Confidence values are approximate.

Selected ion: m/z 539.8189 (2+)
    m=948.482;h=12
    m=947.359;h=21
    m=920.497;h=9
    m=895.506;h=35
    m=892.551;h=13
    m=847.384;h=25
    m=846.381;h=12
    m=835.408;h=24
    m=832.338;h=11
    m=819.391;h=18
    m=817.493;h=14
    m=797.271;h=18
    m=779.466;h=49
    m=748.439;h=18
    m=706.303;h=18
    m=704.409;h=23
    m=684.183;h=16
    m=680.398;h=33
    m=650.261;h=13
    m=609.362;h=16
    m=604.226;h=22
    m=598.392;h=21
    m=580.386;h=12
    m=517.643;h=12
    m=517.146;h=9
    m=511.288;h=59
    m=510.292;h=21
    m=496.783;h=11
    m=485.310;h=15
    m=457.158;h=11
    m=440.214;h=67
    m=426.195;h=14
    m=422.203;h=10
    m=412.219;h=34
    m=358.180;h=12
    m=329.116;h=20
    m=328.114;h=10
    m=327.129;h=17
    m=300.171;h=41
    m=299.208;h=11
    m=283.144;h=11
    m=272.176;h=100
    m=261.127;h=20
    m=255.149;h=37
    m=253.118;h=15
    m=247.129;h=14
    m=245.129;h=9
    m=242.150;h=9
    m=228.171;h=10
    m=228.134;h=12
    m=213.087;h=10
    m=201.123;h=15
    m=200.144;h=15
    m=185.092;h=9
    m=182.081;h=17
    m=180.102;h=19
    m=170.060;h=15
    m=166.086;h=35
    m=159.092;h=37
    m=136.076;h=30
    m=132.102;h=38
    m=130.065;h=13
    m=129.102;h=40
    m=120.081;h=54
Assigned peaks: 136.076 imm(Y), 159.092 imm(W), 182.081 y1, 272.176 a2, 299.208 int AVK, 300.171 b2, 510.292 y4, 609.362 y5, 680.398 y6, 779.466 y7, 892.551 y8
Sequences that fit:
1. WLVAVKSLY, probability 99%
Modifications: none; Precursor error: +0.9 ppm; Share of listed intensity explained: 26%; Protein: Procollagen galactosyltransferase 1 (COLGALT1, Q8NBJ5); Organism: Homo sapiens

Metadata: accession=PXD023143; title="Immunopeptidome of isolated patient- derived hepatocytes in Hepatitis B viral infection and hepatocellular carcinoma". This one is from Homo sapiens. Sample conditions: extract: HLA-I bound peptides (immunoprecipitation). No protease step here; the peptides were measured undigested. Which instrument and fragmentation? Orbitrap Fusion Lumos and HCD.